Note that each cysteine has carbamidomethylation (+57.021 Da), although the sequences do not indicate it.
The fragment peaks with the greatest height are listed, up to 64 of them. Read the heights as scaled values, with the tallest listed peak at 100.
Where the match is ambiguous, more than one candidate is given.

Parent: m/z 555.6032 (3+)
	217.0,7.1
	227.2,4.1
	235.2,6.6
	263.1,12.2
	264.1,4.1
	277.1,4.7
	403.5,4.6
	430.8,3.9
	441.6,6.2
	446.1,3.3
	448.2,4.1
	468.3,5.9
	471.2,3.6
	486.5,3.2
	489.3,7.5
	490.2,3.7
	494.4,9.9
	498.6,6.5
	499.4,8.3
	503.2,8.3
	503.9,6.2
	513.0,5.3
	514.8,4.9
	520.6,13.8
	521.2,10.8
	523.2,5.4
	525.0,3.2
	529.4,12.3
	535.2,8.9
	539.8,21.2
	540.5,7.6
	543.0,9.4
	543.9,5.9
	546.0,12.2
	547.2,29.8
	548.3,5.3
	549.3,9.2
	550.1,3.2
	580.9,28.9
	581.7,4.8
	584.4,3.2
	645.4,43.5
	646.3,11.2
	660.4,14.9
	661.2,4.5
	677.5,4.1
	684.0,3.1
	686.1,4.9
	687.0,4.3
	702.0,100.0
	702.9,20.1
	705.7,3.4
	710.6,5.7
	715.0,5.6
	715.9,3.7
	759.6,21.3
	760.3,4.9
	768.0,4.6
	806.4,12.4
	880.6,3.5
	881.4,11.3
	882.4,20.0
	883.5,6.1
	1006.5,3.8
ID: FDIEYDAEVISAHR, probability 99%
Intensity explained: 39%; Cleavages seen: 7 of 13; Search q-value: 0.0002; Source protein: N5-carboxyaminoimidazole ribonucleotide mutase (purE, A0A0U3EGU2); Organism: Eubacterium limosum; Observed mass: 1663.788 Da; Order not shown by the fragments: A7-A12, H13-R14
Identified fragments: 702.0: y(12)²⁺, 645.4: y(11)²⁺, 580.9: y(10)²⁺, 759.6: y(13)²⁺, 882.4: y(8), 263.1: b(2), 499.4: y(9)²⁺, 235.2: a(2), 883.5: y(8) M+1, 677.5: b(12)²⁺

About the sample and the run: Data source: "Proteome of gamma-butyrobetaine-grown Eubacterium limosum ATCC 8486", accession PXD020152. Sample source (organism): Eubacterium limosum. The digesting enzyme was trypsin. Measured on Orbitrap Fusion. Expect fragment mass errors of up to 0.5 m/z.